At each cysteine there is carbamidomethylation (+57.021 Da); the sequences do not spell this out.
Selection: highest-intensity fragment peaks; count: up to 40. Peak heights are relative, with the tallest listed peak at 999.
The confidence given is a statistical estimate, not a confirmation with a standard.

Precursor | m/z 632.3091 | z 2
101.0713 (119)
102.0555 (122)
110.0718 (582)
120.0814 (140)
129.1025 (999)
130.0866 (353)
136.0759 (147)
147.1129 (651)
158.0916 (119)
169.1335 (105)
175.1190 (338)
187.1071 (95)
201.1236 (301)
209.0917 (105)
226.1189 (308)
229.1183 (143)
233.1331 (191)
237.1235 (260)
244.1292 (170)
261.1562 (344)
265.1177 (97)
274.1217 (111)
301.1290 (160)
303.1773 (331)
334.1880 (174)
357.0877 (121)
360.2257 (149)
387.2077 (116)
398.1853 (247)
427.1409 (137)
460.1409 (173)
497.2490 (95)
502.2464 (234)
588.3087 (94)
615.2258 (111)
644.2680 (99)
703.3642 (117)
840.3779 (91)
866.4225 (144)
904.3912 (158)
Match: M(ox)LHYVEDVNK
Est. probability: 0.99
Modifications: oxidation on M1 | Elemental formula: C55H86N14O18S | Calculated mass: 1262.5965 Da | Share of listed intensity explained: 64% | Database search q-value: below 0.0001 | Protein: Eukaryotic translation initiation factor 3 subunit F (eif-3.F, Q18967) | Protein's organism: Caenorhabditis elegans | Stretches of unproven order: M1-L2, V5-D7
Fragment assignments:
mz,ion
102.0555,imm E
110.0718,imm H
129.1025,y1-H2O
130.0866,y1-NH3
136.0759,imm Y
147.1129,y1
201.1236,internal VE-CO
229.1183,internal VE
233.1331,a2
244.1292,y2-NH3
261.1562,y2
301.1290,internal HY
334.1880,b3-CH4SO
360.2257,y3
398.1853,b3
497.2490,b4-CH4SO
502.2464,y8++
703.3642,y6
866.4225,y7
904.3912,b7

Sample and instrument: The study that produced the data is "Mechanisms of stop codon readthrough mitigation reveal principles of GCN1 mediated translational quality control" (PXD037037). Species listed for the study: Caenorhabditis elegans and Homo sapiens. Proteolysis: trypsin. Fragmentation: HCD; instrument: Q Exactive HF.